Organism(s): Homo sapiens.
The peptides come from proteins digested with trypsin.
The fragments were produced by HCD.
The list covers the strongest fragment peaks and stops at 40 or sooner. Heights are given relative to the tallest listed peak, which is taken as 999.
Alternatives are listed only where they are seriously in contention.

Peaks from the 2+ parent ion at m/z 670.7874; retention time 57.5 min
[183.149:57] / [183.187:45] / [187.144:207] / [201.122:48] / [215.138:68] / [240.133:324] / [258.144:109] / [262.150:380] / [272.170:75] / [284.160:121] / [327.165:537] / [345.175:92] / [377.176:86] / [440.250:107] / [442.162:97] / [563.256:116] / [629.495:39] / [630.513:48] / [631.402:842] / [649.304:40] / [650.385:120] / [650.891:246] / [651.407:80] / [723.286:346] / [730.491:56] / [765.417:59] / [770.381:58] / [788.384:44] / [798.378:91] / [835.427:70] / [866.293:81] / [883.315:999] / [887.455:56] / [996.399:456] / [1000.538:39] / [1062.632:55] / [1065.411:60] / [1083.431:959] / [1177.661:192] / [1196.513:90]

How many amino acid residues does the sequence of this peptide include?
10 amino acid residues.

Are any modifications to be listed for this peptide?
Yes, carbamylation on the N-terminus, carbamidomethylation on C5 and carbamidomethylation on C6.

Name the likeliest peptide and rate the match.
[Carbamyl]-TISLC[Carbamidomethyl]C[Carbamidomethyl]WDSR
How sure: high, 99%
Close rivals: none

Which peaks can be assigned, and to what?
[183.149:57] ? / [183.187:45] ? / [187.144:207] ? / [201.122:48] internal-IS / [215.138:68] ? / [240.133:324] b2-H2O / [258.144:109] b2 / [262.150:380] y2 / [272.170:75] ? / [284.160:121] ? / [327.165:537] b3-H2O / [345.175:92] b3 / [377.176:86] y3 / [440.250:107] b4-H2O / [442.162:97] y6 2+ / [563.256:116] y4 / [629.495:39] ? / [630.513:48] ? / [631.402:842] ? / [649.304:40] ? / [650.385:120] ? / [650.891:246] ? / [651.407:80] ? / [723.286:346] y5 / [730.491:56] ? / [765.417:59] ? / [770.381:58] ? / [788.384:44] ? / [798.378:91] ? / [835.427:70] ? / [866.293:81] y6-NH3 / [883.315:999] y6 / [887.455:56] ? / [996.399:456] y7 / [1000.538:39] ? / [1062.632:55] ? / [1065.411:60] y8-H2O / [1083.431:959] y8 / [1177.661:192] ? / [1196.513:90] y9

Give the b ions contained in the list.
b2 and b3.